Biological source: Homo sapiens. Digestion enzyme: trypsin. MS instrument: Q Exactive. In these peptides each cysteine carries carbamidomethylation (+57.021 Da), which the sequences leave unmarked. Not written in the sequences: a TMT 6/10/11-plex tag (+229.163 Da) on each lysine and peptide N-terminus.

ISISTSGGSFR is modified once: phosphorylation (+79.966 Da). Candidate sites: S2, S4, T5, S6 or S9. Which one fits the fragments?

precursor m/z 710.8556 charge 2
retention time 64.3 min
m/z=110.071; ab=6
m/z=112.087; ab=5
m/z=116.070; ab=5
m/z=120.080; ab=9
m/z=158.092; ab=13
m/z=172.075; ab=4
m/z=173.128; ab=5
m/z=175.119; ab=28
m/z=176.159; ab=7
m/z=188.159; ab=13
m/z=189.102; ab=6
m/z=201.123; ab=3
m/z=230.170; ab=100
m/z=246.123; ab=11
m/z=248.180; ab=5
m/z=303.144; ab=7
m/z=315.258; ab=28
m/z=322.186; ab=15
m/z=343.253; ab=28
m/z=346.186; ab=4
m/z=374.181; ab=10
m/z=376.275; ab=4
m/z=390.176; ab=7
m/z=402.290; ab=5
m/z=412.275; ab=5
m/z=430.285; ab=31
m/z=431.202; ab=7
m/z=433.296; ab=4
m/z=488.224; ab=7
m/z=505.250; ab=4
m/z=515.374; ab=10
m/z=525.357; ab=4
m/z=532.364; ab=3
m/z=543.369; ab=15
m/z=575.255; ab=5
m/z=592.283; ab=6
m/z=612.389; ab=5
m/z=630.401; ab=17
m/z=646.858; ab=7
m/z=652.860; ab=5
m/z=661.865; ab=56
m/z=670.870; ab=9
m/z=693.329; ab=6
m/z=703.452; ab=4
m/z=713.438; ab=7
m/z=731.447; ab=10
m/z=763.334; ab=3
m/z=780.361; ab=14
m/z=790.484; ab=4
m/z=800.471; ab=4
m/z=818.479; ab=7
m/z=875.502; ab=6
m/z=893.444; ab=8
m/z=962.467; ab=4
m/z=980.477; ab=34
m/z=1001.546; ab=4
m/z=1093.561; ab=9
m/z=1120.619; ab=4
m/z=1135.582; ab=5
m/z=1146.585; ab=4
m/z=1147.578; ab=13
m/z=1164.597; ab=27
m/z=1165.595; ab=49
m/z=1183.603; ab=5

Answer: S9 (ISISTSGGS[Phospho]FR). It is S9, and not S6, that fits b6 at 818.479 and b7 at 875.502. Looking at b5 at 731.447, b6 at 818.479 and b7 at 875.502, the match is with S9, not with T5. The observation of b4 at 630.401, b5 at 731.447 and b6 at 818.479 is consistent with S9 and inconsistent with S4.

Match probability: 0.99
What each peak is: 112.087 = immonium R-NH3, 120.080 = immonium F, 158.092 = y1-NH3, 173.128 = int SI-CO, 175.119 = y1, 201.123 = int SI, 230.170 = cleaved tag, 315.258 = a1, 322.186 = y2, 343.253 = b1, 402.290 = a2, 412.275 = b2-H2O, 430.285 = b2, 505.250 = y5-H3PO4, 515.374 = a3, 525.357 = b3-H2O, 543.369 = b3, 592.283 = y6-H3PO4, 612.389 = b4-H2O, 630.401 = b4, 661.865 = precursor-H3PO4²⁺, 693.329 = y7-H3PO4, 703.452 = a5, 713.438 = b5-H2O, 731.447 = b5, 780.361 = y8-H3PO4, 790.484 = a6, 800.471 = b6-H2O, 818.479 = b6, 875.502 = b7, 893.444 = y9-H3PO4, 980.477 = y10-H3PO4, 1001.546 = b9-H3PO4